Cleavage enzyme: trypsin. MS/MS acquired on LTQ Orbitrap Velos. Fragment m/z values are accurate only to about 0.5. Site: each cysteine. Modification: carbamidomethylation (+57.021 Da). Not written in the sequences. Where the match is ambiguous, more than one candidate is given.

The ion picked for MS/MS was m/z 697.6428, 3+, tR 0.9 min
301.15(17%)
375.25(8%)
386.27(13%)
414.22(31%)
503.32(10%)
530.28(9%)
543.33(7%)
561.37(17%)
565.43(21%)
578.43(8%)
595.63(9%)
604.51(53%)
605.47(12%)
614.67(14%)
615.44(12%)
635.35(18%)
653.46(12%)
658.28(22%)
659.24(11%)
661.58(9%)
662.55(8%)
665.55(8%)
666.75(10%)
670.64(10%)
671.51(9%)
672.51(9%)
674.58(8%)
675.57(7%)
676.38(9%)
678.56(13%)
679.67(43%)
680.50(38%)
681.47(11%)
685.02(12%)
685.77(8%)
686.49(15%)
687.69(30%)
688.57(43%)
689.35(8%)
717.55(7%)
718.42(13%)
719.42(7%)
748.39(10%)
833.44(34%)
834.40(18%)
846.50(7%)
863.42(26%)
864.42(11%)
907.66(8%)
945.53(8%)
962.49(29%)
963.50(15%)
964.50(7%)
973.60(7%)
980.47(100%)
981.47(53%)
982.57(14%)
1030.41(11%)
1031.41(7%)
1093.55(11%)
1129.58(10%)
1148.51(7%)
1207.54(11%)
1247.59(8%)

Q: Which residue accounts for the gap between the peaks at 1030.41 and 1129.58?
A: They sit 99.17 apart, and that matches valine (V) (residue mass 99.07).

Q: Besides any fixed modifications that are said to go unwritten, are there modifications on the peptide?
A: The answer is no.

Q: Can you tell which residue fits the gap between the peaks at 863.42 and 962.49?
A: Peak-to-peak difference 99.07; matches valine (V), residue mass 99.07.

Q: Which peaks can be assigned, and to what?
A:
  688.57 y12++
  962.49 y8
  863.42 y7
  658.28 b6
  565.43 b11++
  635.35 y5
  963.50 y8 M+1
  614.67 b12++
  653.46 y11++
  1030.41 b10
  659.24 b6 M+1
  864.42 y7 M+1
  1129.58 b11
  503.32 y4-H2O
  748.39 y6
  672.51 b13++
  530.28 b5
  907.66 b17++
  945.53 y8-NH3
  717.55 y13++
  1031.41 b10 M+1
  846.50 y7-NH3

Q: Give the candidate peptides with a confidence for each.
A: SEQNAQGADEVVDLNNEMK, probability 99%